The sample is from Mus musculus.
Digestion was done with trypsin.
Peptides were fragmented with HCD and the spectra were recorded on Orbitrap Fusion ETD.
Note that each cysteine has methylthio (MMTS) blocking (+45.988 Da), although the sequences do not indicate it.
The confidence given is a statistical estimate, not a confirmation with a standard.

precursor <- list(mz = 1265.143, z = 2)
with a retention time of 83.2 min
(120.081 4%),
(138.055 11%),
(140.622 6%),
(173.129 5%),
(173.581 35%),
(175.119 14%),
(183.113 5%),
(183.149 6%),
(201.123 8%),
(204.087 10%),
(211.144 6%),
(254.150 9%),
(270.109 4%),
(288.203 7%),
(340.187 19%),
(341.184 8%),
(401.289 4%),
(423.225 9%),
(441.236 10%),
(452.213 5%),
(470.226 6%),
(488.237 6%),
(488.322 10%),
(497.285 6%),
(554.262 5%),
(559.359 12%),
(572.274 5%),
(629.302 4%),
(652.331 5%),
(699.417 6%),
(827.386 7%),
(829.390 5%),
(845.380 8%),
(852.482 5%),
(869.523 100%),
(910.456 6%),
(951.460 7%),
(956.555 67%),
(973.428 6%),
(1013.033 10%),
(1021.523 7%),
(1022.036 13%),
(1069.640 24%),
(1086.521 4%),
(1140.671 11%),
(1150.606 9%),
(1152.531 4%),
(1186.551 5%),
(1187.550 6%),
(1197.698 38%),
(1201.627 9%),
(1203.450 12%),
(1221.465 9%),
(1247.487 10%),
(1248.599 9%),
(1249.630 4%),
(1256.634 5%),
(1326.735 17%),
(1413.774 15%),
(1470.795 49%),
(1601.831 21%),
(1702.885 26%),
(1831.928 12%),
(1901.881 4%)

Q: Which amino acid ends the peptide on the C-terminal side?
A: R (arginine).

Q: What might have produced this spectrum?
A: VTASEPLETMGSEGALSPGGVASLLR [0.99]

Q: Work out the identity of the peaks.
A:
173.129: a2
175.119: y1
183.113: b2-H2O
183.149: int PL-CO
201.123: b2
211.144: int PL
254.150: b3-H2O
288.203: y2
340.187: int EPL
341.184: b4-H2O
401.289: y3
441.236: int PLET
470.226: b5-H2O
488.237: b5
488.322: y4
559.359: y5
572.274: int PLETM
629.302: int PLETMG
869.523: y9
910.456: b9-H2O
956.555: y10
1069.640: y11
1140.671: y12
1197.698: y13
1256.634: precursor-NH3++
1326.735: y14
1413.774: y15
1470.795: y16
1601.831: y17
1702.885: y18
1831.928: y19

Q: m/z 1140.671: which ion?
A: Assignment for m/z 1140.671: y12, i.e. the last 12 residues (ALSPGGVASLLR), charge 1+.

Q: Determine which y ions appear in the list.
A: y1, y2, y3, y4, y5, y9, y10, y11, y12, y13, y14, y15, y16, y17, y18 and y19.

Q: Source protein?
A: Complement C4-B (C4b, P01029), residues 976 to 1001.

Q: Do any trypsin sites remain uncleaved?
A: Count: 0.